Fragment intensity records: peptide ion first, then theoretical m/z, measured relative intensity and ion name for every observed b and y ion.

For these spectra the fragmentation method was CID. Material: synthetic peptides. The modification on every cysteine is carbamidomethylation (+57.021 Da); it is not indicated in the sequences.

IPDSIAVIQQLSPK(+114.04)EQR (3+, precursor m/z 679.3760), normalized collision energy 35
211.144 | 1 (b(2)+)
303.178 | 14 (y(2)+)
326.171 | 3 (b(3)+)
337.683 | 3 (y(4)++)
386.209 | 54 (y(5)++)
413.203 | 6 (b(4)+)
429.725 | 38 (y(6)++)
432.220 | 10 (y(3)+)
486.267 | 6 (y(7)++)
526.287 | 9 (b(5)+)
550.296 | 5 (y(8)++)
597.324 | 15 (b(6)+)
614.326 | 10 (y(9)++)
670.868 | 9 (y(10)++)
674.358 | 1 (y(4)+)
696.393 | 44 (b(7)+)
720.402 | 11 (y(11)++)
755.920 | 46 (y(12)++)
771.411 | 100 (y(5)+)
802.954 | 3 (b(14)++)
809.477 | 23 (b(8)+)
812.462 | 9 (y(13)++)
855.979 | 16 (y(14)++)
858.443 | 97 (y(6)+)
867.475 | 3 (b(15)++)
913.492 | 22 (y(15)++)
931.505 | 1 (b(16)++)
937.535 | 11 (b(9)+)
962.018 | 19 (y(16)++)
971.527 | 24 (y(7)+)
1065.594 | 29 (b(10)+)
1099.585 | 11 (y(8)+)
1178.678 | 8 (b(11)+)
1227.644 | 3 (y(9)+)
1265.710 | 4 (b(12)+)

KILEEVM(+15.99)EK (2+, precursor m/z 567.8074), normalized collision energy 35
242.186 | 5 (b(2)+)
276.155 | 3 (y(2)+)
355.270 | 5 (b(3)+)
423.191 | 5 (y(3)+)
484.313 | 7 (b(4)+)
503.760 | 1 (y(8)++)
522.259 | 15 (y(4)+)
613.356 | 5 (b(5)+)
651.302 | 19 (y(5)+)
712.424 | 7 (b(6)+)
780.344 | 29 (y(6)+)
859.459 | 5 (b(7)+)
893.428 | 100 (y(7)+)
988.502 | 9 (b(8)+)
1006.513 | 60 (y(8)+)

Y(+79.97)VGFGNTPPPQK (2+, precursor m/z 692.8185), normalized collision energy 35
343.105 | 18 (b(2)+)
372.224 | 6 (y(3)+)
391.214 | 1 (y(7)++)
400.127 | 17 (b(3)+)
469.277 | 14 (y(4)+)
493.259 | 2 (y(9)++)
521.769 | 82 (y(10)++)
547.195 | 22 (b(4)+)
566.330 | 100 (y(5)+)
571.304 | 3 (y(11)++)
604.217 | 10 (b(5)+)
667.377 | 20 (y(6)+)
718.260 | 9 (b(6)+)
781.420 | 11 (y(7)+)
819.307 | 63 (b(7)+)
838.442 | 73 (y(8)+)
916.360 | 5 (b(8)+)
985.510 | 12 (y(9)+)
1013.413 | 2 (b(9)+)
1042.532 | 75 (y(10)+)
1238.524 | 9 (b(11)+)

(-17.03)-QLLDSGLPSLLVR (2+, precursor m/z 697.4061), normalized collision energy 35
274.187 | 4 (y(2)+)
338.207 | 1 (b(3)+)
387.271 | 7 (y(3)+)
453.234 | 10 (b(4)+)
500.355 | 2 (y(4)+)
540.266 | 7 (b(5)+)
585.348 | 2 (y(11)++)
587.388 | 1 (y(5)+)
597.288 | 17 (b(6)+)
684.440 | 100 (y(6)+)
710.372 | 28 (b(7)+)
797.524 | 4 (y(7)+)
854.546 | 9 (y(8)+)
941.578 | 4 (y(9)+)
1007.541 | 2 (b(10)+)
1056.605 | 1 (y(10)+)
1120.625 | 5 (b(11)+)
1219.693 | 8 (b(12)+)

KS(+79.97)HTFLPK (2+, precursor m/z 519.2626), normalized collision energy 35
147.113 | 1 (y(1)+)
244.166 | 96 (y(2)+)
267.607 | 2 (b(4)++)
296.101 | 19 (b(2)+)
303.186 | 1 (y(5)++)
357.250 | 31 (y(3)+)
371.716 | 25 (y(6)++)
397.683 | 23 (b(6)++)
433.160 | 3 (b(3)+)
446.210 | 12 (b(7)++)
455.215 | 22 (y(7)++)
504.318 | 20 (y(4)+)
605.366 | 17 (y(5)+)
681.276 | 11 (b(5)+)
742.425 | 100 (y(6)+)
794.360 | 81 (b(6)+)
891.412 | 6 (b(7)+)
909.423 | 24 (y(7)+)

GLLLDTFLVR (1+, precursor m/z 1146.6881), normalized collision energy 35
534.340 | 3 (y(4)+)
613.356 | 2 (b(6)+)
635.388 | 100 (y(5)+)
750.414 | 4 (y(6)+)
760.424 | 5 (b(7)+)
863.499 | 2 (y(7)+)
873.508 | 5 (b(8)+)
972.576 | 2 (b(9)+)
976.583 | 2 (y(8)+)

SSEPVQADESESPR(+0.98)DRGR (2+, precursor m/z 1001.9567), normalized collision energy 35
388.242 | 81 (y(3)+)
401.167 | 3 (b(4)+)
500.235 | 5 (b(5)+)
503.268 | 75 (y(4)+)
530.760 | 2 (y(9)++)
595.281 | 23 (y(10)++)
628.294 | 8 (b(6)+)
652.795 | 3 (y(11)++)
660.354 | 1 (y(5)+)
688.313 | 5 (y(12)++)
699.331 | 7 (b(7)+)
750.826 | 1 (b(14)++)
752.343 | 3 (y(13)++)
757.406 | 3 (y(6)+)
801.877 | 15 (y(14)++)
808.340 | 1 (b(15)++)
814.358 | 61 (b(8)+)
844.438 | 24 (y(7)+)
850.403 | 100 (y(15)++)
886.390 | 1 (b(16)++)
914.925 | 3 (y(16)++)
943.400 | 24 (b(9)+)
958.441 | 9 (y(17)++)
973.481 | 2 (y(8)+)
1030.432 | 4 (b(10)+)
1060.513 | 16 (y(9)+)
1159.475 | 27 (b(11)+)
1189.556 | 44 (y(10)+)
1246.507 | 18 (b(12)+)
1304.583 | 1 (y(11)+)
1343.560 | 2 (b(13)+)
1615.672 | 21 (b(15)+)
1771.773 | 2 (b(16)+)
1828.794 | 2 (b(17)+)

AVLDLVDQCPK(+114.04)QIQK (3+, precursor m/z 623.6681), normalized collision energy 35
284.197 | 4 (b(3)+)
388.255 | 1 (y(3)+)
399.224 | 6 (b(4)+)
428.256 | 15 (y(6)++)
508.271 | 11 (y(7)++)
512.308 | 8 (b(5)+)
516.314 | 2 (y(4)+)
572.301 | 10 (y(8)++)
611.376 | 8 (b(6)+)
629.814 | 2 (y(9)++)
679.348 | 25 (y(10)++)
726.403 | 3 (b(7)+)
735.890 | 17 (y(11)++)
741.375 | 1 (b(12)++)
793.404 | 34 (y(12)++)
797.917 | 2 (b(13)++)
849.946 | 100 (y(13)++)
854.462 | 3 (b(8)+)
855.505 | 7 (y(6)+)
861.946 | 2 (b(14)++)
1014.492 | 3 (b(9)+)
1015.535 | 2 (y(7)+)

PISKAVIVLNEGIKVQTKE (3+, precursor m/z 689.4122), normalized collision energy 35
211.144 | 5 (b(2)+)
213.639 | 2 (b(4)++)
249.158 | 1 (b(5)++)
276.155 | 5 (y(2)+)
298.176 | 5 (b(3)+)
298.692 | 2 (b(6)++)
355.234 | 2 (b(7)++)
366.716 | 2 (y(6)++)
377.203 | 7 (y(3)+)
404.768 | 4 (b(8)++)
423.258 | 2 (y(7)++)
426.271 | 7 (b(4)+)
451.769 | 9 (y(8)++)
461.310 | 6 (b(9)++)
497.308 | 8 (b(5)+)
505.262 | 4 (y(4)+)
516.290 | 4 (y(9)++)
518.332 | 7 (b(10)++)
573.312 | 11 (y(10)++)
582.853 | 11 (b(11)++)
596.377 | 16 (b(6)+)
604.330 | 18 (y(5)+)
611.364 | 10 (b(12)++)
629.854 | 15 (y(11)++)
667.906 | 9 (b(13)++)
679.388 | 16 (y(12)++)
709.461 | 20 (b(7)+)
732.425 | 34 (y(6)+)
735.930 | 12 (y(13)++)
781.487 | 13 (b(15)++)
785.464 | 15 (y(14)++)
808.529 | 23 (b(8)+)
820.983 | 48 (y(15)++)
845.509 | 24 (y(7)+)
885.030 | 13 (y(16)++)
896.041 | 19 (b(17)++)
902.531 | 25 (y(8)+)
921.613 | 22 (b(9)+)
928.546 | 100 (y(17)++)
960.088 | 9 (b(18)++)
985.088 | 7 (y(18)++)
1031.573 | 6 (y(9)+)
1035.656 | 4 (b(10)+)
1145.616 | 8 (y(10)+)
1164.699 | 3 (b(11)+)
1221.720 | 2 (b(12)+)
1258.700 | 3 (y(11)+)
1334.804 | 4 (b(13)+)

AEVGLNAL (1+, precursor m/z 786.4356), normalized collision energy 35
300.155 | 3 (b(3)+)
317.182 | 2 (y(3)+)
357.177 | 3 (b(4)+)
430.266 | 4 (y(4)+)
470.261 | 30 (b(5)+)
487.287 | 11 (y(5)+)
584.304 | 28 (b(6)+)
586.356 | 60 (y(6)+)
655.341 | 100 (b(7)+)
715.398 | 1 (y(7)+)

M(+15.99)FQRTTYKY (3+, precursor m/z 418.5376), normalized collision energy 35
182.081 | 14 (y(1)+)
290.139 | 9 (b(4)++)
295.111 | 9 (b(2)+)
340.663 | 9 (b(5)++)
391.187 | 100 (b(6)++)
473.239 | 32 (y(3)+)
480.251 | 64 (y(7)++)
553.785 | 36 (y(8)++)
574.287 | 9 (y(4)+)

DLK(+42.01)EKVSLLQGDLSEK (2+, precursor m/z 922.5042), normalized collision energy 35
276.155 | 1 (y(2)+)
363.187 | 10 (y(3)+)
399.224 | 25 (b(3)+)
476.271 | 24 (y(4)+)
528.266 | 14 (b(4)+)
545.293 | 4 (y(10)++)
591.298 | 5 (y(5)+)
598.848 | 1 (b(10)++)
648.320 | 31 (y(6)+)
656.361 | 5 (b(5)+)
658.875 | 5 (y(12)++)
684.872 | 2 (b(12)++)
723.396 | 3 (y(13)++)
741.414 | 2 (b(13)++)
755.430 | 40 (b(6)+)
776.378 | 28 (y(7)+)
784.930 | 2 (b(14)++)
808.449 | 34 (y(14)++)
842.462 | 10 (b(7)+)
849.451 | 2 (b(15)++)
864.991 | 60 (y(15)++)
889.463 | 45 (y(8)+)
955.546 | 12 (b(8)+)
1002.547 | 22 (y(9)+)
1068.630 | 15 (b(9)+)
1089.579 | 100 (y(10)+)
1188.647 | 62 (y(11)+)
1196.688 | 13 (b(10)+)
1253.710 | 4 (b(11)+)
1316.742 | 26 (y(12)+)
1368.737 | 24 (b(12)+)
1445.785 | 21 (y(13)+)
1481.821 | 7 (b(13)+)
1568.853 | 3 (b(14)+)
1697.896 | 4 (b(15)+)